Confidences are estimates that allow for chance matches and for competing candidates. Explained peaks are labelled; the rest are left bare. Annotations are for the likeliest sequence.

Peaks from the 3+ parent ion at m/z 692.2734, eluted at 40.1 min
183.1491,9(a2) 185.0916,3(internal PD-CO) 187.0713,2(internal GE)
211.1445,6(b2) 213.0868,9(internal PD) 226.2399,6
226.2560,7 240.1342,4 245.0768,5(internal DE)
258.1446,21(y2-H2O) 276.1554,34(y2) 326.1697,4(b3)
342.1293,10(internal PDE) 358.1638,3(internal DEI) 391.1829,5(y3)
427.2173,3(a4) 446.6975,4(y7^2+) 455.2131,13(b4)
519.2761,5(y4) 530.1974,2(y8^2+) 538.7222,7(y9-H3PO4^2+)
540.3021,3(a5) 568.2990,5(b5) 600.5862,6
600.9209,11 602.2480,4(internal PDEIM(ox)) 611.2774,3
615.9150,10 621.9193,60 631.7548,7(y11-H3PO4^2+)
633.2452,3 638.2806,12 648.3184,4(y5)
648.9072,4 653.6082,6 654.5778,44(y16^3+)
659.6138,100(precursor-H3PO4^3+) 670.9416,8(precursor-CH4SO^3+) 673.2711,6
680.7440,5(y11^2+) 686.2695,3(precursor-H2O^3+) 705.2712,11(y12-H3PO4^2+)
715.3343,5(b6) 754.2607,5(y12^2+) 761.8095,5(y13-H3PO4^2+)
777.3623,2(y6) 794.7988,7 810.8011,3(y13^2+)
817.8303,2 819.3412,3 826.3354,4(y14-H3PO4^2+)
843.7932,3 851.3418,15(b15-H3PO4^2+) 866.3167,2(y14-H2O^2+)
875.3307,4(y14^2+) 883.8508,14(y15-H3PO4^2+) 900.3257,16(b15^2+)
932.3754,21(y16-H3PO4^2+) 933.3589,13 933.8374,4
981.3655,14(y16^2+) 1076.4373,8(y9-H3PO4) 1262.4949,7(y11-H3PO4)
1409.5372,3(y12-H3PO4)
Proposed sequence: LPDEIM(ox)GEDS(ph)DEEKDEK
Conf.: 0.99
Modified residues: oxidation on M6 and phosphorylation on S10
Formula: C80H128N19O41PS
Theoretical neutral mass: 2073.7973 Da
Intensity explained: 73%
Cleavages seen: 13 of 16
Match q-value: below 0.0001
Neutral mass: 2073.798 Da

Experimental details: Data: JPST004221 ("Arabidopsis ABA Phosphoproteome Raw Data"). This sample is of Arabidopsis thaliana origin. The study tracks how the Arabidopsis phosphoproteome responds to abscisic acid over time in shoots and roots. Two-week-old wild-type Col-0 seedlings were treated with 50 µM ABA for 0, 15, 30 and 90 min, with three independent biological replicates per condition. The digesting enzyme was trypsin. For these measurements the instrument was Q Exactive and fragmentation was done by HCD.